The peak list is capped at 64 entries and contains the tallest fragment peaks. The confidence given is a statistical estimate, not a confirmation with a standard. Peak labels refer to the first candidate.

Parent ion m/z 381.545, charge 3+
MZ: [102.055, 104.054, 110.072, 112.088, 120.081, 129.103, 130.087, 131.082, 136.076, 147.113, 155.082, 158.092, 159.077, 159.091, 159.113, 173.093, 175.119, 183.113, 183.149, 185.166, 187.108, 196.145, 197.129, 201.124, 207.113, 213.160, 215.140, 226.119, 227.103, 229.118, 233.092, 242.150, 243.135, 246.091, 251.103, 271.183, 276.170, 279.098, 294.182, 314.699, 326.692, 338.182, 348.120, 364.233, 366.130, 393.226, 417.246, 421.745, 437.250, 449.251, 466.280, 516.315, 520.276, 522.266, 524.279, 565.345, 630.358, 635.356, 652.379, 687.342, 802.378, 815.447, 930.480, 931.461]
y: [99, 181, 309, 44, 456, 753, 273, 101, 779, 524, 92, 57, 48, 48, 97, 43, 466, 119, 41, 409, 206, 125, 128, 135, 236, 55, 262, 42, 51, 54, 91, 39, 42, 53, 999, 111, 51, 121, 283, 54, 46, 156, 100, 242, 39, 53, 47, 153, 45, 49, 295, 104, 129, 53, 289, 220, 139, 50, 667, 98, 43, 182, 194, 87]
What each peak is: 147.113 (y1); 466.280 (y3); 565.345 (y4); 652.379 (y5); 326.692 (y5 2+); 815.447 (y6); 930.480 (y7); 213.160 (b2); 129.103 (y1-H2O); 130.087 (y1-NH3); 449.251 (y3-NH3); 635.356 (y5-NH3); 185.166 (a2); 348.120 (int(DYS-H2O)); 366.130 (int(DYS)); 112.088 (immonium R-NH3); 136.076 (immonium Y)
Peptide matches:
1. VIDYSVYRK, 99%
Mods: none
Chemical formula: C53H83N13O15
Monoisotopic mass: 1141.6132 Da
Explained intensity: 40%
Bond coverage: 6 of 8
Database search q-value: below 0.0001
Organism: Neurospora crassa
Precursor neutral mass: 1141.613 Da
Order taken from the database: V1-I2, Y7-R8

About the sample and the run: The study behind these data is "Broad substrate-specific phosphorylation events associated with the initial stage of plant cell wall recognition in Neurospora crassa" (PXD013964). Sample origin: Neurospora crassa. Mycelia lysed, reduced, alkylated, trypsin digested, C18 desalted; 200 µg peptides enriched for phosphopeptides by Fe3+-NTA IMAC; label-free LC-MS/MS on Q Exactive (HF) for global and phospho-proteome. Sample details: strain: FGSC 2489; genotype: wild type; medium: Vogel's salts, pre-grown on 2% sucrose; treatment: D-galacturonic acid + L-rhamnose; dose: 1 mM each; time: 2 minute. Proteins were digested with trypsin.